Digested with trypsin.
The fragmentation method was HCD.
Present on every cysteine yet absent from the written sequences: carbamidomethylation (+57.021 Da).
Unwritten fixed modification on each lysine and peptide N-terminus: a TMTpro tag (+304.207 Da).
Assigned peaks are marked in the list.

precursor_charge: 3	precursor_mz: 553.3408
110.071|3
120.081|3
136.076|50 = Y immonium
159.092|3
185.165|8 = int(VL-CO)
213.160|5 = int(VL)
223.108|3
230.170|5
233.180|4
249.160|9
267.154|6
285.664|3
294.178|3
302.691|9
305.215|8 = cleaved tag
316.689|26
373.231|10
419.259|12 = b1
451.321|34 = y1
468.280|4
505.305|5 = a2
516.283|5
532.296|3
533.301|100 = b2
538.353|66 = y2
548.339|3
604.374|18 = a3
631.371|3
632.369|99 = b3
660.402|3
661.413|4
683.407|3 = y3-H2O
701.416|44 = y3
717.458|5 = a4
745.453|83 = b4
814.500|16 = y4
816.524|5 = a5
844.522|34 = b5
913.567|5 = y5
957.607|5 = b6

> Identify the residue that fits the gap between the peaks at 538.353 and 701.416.
The gap comes to 163.063. The residue that fits is tyrosine (Y), residue mass 163.063.

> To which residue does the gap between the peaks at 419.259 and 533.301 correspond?
The gap is 114.042, which matches asparagine (N), residue mass 114.043.

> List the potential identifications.
NNVLVLYSK (secure)

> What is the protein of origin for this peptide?
Protein disulfide-isomerase A5 (PDIA5, Q14554), residues 47 to 55.